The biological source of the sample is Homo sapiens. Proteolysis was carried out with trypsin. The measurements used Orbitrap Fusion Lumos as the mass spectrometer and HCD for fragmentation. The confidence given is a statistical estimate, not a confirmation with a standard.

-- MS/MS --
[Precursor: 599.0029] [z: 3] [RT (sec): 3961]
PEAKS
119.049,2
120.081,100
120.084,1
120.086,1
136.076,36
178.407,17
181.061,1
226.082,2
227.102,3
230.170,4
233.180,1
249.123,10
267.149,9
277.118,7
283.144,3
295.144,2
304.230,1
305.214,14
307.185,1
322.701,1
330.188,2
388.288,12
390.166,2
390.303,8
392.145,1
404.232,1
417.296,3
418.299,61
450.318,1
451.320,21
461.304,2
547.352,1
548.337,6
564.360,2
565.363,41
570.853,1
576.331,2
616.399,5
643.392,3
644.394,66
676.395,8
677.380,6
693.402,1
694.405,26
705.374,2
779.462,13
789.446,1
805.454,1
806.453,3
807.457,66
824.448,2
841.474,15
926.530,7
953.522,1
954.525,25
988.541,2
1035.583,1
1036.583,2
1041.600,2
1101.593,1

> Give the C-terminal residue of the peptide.
That is lysine (K).

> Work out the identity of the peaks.
120.081,imm. F
136.076,imm. Y
227.102,PE internal
249.123,FE-CO internal
267.149,FF-CO internal
277.118,FE internal
295.144,FF internal
305.214,intact tag
390.166,PEY internal
390.303,a1+
418.299,b1+
451.320,y1+
547.352,y2-H2O+
548.337,y2-NH3+
565.363,y2+
616.399,a3+
644.394,b3+
676.395,y3-H2O+
677.380,y3-NH3+
694.405,y3+
779.462,a4+
789.446,b4-H2O+
807.457,b4+
824.448,y4-NH3+
841.474,y4+
926.530,a5+
954.525,b5+
988.541,y5+
1101.593,b6+

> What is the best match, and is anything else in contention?
[TMTpro]-LPEYFFENK[TMTpro]
Chance of being right: 99%

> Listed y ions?
y1, y2, y3, y4 and y5.

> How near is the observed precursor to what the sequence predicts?
We calculate m/z 599.0022, so the error is +1.1 ppm.